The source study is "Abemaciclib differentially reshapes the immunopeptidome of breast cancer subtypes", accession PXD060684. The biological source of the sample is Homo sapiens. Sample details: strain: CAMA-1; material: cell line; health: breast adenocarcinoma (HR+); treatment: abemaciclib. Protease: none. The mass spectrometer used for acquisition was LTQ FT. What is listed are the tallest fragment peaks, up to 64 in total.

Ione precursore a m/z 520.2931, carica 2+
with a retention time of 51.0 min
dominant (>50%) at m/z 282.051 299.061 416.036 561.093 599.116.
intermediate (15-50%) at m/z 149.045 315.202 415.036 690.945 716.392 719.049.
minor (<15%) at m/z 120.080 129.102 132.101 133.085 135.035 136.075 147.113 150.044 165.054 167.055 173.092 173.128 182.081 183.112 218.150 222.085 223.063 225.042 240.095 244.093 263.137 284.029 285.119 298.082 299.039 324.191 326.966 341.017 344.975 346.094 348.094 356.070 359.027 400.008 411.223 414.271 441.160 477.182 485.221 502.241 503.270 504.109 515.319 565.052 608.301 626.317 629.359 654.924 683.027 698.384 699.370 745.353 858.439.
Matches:
  (pyro)-QVLSNTVPAK (confidence 90%)
Monoisotopic mass: 1038.5710 Da | Precursor error: +0.7 ppm | Intensity explained: 12% | Bond coverage: 7 of 9 | Species: Bos taurus | Neutral mass: 1038.572 Da | Stretches of unproven order: Q1-L3
Fragment matches: y_3 = 315.202, y_7 = 716.392, b_6-H2O = 608.301, y_6 = 629.359, y_1-H2O = 129.102, y_5 = 515.319, y_2 = 218.150, b_3 = 324.191, y_4 = 414.271, y_1 = 147.113, y_7-H2O = 698.384, b_6 = 626.317, y_7-NH3 = 699.370, a_2 = 183.112, b_4 = 411.223